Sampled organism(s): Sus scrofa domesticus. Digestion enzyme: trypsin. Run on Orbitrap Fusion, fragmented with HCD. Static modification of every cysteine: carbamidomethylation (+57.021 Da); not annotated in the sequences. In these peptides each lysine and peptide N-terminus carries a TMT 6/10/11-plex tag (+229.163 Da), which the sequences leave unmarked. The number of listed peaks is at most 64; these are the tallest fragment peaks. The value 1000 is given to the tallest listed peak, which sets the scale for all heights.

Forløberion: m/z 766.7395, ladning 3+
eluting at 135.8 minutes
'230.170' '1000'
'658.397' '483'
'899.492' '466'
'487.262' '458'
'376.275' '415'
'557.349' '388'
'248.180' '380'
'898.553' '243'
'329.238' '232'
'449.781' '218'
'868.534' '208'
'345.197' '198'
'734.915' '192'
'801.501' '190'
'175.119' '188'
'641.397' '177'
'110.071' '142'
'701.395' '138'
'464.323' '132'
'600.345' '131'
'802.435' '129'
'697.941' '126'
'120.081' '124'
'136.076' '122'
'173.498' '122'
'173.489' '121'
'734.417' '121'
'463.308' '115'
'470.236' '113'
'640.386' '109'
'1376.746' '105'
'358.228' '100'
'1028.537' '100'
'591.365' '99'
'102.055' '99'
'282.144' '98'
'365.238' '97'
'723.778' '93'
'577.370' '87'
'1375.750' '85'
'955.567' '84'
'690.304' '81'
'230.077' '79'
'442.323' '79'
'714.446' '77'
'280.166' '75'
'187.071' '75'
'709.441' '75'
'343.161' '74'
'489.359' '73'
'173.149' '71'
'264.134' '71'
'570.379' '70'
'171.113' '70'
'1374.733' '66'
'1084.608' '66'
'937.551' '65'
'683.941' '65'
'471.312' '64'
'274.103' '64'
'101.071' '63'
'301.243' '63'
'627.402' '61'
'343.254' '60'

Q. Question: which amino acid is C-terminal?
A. The residue is arginine (R).

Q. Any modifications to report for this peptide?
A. No reportable modification.

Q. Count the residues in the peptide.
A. Length: 19 residues.

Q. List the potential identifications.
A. VLDTPLSEGEEPTTLPSQR
Reliability: near certain, 99%
Could also be: n/a

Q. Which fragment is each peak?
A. 101.071: immonium Q; 102.055: immonium E; 175.119: y1; 230.170: intact tag; 274.103: internal SEG; 301.243: a1; 329.238: b1; 442.323: b2; 470.236: y4-NH3; 487.262: y4; 557.349: b3; 600.345: y5; 640.386: b4-H2O; 658.397: b4; 701.395: y6; 802.435: y7; 868.534: b6; 899.492: y8; 937.551: b7-H2O; 955.567: b7; 1028.537: y9; 1084.608: b8

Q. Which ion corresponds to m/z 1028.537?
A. m/z 1028.537, ion y9, the last 9 residues (EPTTLPSQR), charge 1+.

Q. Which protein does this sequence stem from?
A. Spectrin beta chain (SPTB, A0A4X1UEV8), residues 2261 to 2279 (not unique: other genes encoding it, 2).

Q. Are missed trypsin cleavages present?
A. Missed cleavages: none.